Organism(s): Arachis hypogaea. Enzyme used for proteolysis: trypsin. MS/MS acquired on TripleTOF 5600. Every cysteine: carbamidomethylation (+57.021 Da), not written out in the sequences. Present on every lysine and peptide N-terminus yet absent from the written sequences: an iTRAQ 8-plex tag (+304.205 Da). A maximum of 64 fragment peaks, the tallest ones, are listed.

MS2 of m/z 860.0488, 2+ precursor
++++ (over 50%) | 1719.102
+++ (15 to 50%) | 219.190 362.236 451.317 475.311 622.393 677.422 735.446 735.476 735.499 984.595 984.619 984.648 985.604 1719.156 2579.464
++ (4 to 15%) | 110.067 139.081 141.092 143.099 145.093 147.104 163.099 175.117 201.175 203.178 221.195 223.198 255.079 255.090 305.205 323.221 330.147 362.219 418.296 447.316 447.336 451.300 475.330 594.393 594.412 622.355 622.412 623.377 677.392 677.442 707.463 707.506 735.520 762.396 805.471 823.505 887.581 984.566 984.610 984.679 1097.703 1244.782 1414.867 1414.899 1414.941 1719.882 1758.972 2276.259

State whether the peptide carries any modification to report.
No, none to report.

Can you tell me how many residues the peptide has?
Peptide length = 10 residues.

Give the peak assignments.
451.317: y1, 677.422: y3, 984.610: y6, 1097.703: y7, 1244.782: y8, 362.236: b1, 475.311: b2, 622.393: b3, 735.476: b4, 447.316: a2, 594.393: a3

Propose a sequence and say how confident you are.
GIFIPPLPEK
Chance of being right: 0.99

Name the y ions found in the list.
y1, y3, y6, y7 and y8.

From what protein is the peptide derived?
PX domain-containing protein (Ahy_A02g005642, A0A445E7D1), residues 96 to 105.

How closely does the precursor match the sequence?
The theoretical value, m/z 860.0369, yields a relative error of +13.9 ppm.